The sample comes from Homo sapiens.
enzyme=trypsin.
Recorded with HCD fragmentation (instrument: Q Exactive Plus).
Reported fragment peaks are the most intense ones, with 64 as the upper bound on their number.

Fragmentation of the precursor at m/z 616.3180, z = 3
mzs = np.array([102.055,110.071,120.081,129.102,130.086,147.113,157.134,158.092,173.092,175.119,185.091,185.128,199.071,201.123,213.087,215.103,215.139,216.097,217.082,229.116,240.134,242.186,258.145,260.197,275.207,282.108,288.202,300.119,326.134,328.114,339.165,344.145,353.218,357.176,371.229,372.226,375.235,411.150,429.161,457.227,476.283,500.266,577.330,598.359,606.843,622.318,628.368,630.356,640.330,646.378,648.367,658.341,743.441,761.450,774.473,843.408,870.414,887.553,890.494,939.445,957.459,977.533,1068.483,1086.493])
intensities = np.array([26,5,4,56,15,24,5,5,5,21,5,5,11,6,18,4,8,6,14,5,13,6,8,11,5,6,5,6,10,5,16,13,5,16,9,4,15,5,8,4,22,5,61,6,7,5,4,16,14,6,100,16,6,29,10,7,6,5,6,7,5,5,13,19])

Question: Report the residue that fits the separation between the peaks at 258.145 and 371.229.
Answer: A gap of 113.084 fits leucine or isoleucine (L/I), residue mass 113.084.

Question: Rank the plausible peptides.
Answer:
#1 EKLTADPDSEIATTSLR: confident

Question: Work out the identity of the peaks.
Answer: 175.119: y1; 288.202: y2; 375.235: y3; 476.283: y4; 577.330: y5; 648.367: y6; 761.450: y7; 890.494: y8; 977.533: y9; 258.145: b2; 371.229: b3; 658.341: b6; 870.414: b8; 957.459: b9; 1086.493: b10; 158.092: y1-NH3; 630.356: y6-H2O; 743.441: y7-H2O; 372.226: y7-H2O^2+; 240.134: b2-H2O; 353.218: b3-H2O; 640.330: b6-H2O; 939.445: b9-H2O; 1068.483: b10-H2O; 102.055: a1; 157.134: int IA-CO; 173.092: int TA; 185.091: int DP-CO; 185.128: int IA; 199.071: int SE-H2O; 201.123: int SL; 213.087: int DP; 215.139: int LT; 217.082: int SE; 242.186: int KL; 282.108: int PDS-H2O; 300.119: int PDS; 328.114: int DPD; 429.161: int PDSE

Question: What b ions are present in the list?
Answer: b2, b3, b6, b8, b9 and b10.